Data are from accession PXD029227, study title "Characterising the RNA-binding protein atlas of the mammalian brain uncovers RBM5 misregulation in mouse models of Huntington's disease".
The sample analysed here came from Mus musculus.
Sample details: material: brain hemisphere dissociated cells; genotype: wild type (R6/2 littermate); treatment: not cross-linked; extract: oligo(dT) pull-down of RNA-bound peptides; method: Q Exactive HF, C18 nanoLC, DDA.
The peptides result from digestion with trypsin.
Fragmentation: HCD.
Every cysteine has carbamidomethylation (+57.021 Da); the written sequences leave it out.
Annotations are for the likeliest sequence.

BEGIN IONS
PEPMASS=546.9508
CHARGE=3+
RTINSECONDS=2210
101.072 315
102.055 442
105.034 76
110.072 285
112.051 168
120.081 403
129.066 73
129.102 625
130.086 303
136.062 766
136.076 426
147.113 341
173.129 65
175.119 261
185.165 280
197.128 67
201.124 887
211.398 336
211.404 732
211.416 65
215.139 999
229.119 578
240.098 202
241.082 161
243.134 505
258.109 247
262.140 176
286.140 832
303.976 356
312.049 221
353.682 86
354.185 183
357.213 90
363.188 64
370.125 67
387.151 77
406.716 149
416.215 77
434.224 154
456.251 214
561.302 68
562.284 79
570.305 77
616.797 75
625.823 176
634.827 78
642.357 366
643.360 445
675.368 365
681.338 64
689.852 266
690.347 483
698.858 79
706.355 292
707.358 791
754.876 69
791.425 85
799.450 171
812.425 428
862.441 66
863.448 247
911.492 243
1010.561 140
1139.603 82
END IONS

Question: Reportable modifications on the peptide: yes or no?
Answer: No modification to report.

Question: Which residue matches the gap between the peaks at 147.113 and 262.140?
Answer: The separation is 115.027, consistent with aspartate (D) at residue mass 115.027.

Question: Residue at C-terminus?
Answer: Lysine, written K.

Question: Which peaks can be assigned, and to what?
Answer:
ion	m/z
y1+ +K	147.113
y2+ +D	262.140
y3+ +T	363.188
y4+ +A	434.224
y5+ +Q	562.284
y6+ +L	675.368
y7+ +H	812.425
y7++	406.716
y8+ +V	911.492
y8++	456.251
y9+ +V	1010.561
y10+ +E	1139.603
y10++	570.305
y11++ +E	634.827
y12++ +Q	698.858
b2+ +LE	243.134
y1-H2O+	129.102
y1-NH3+	130.086
y4-H2O+	416.215
y10-H2O++	561.302
y11-H2O++	625.823
y12-H2O++	689.852
y12-NH3++	690.347
a2+	215.139
internal-EQE	387.151
immonium Q	101.072
immonium E	102.055
immonium H	110.072

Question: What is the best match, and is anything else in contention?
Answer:
1. LEQEEVVHLQATDK, probability 0.99

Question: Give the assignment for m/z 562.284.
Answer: m/z 562.284 represents y5+, namely the last 5 residues (QATDK), charge 1+.